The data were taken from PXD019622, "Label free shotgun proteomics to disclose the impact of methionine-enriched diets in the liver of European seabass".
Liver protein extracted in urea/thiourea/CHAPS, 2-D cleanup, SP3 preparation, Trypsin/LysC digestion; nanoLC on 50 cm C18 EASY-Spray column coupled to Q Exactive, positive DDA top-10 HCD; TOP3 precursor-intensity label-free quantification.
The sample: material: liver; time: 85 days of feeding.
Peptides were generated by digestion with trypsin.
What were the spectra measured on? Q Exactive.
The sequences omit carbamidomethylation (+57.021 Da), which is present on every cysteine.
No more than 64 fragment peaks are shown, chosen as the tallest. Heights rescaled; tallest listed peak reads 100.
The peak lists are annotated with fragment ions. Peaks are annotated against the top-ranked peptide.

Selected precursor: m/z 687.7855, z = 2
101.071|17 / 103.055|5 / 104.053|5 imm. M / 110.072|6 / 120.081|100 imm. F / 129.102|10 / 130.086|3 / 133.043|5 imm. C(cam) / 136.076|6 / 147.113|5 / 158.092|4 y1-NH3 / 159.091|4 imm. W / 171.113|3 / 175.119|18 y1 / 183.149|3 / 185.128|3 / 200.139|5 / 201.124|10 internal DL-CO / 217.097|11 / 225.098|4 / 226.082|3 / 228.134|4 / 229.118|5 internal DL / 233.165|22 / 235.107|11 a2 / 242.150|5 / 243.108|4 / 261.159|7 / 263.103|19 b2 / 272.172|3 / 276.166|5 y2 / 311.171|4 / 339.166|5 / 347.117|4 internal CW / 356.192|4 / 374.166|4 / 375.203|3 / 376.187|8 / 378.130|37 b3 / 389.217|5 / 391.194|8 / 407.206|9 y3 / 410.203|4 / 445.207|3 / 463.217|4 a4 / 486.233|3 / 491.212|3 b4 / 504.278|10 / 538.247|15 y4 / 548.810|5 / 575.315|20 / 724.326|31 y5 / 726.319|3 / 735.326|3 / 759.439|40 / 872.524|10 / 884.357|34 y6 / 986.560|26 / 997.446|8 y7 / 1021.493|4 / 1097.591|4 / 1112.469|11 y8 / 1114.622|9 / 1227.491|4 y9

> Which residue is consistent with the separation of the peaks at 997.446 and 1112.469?
The separation is 115.023, consistent with aspartate (D) at residue mass 115.027.

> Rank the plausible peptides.
1. FDDLCWMMTR [99%]
Apparently also in the isolation window: FLQNLALALSER [z=2] - b2 261.159, b3 389.217, y3 391.194, y4 504.278, y5 575.315, y7 759.439, y8 872.524, y9 986.560, y10 1114.622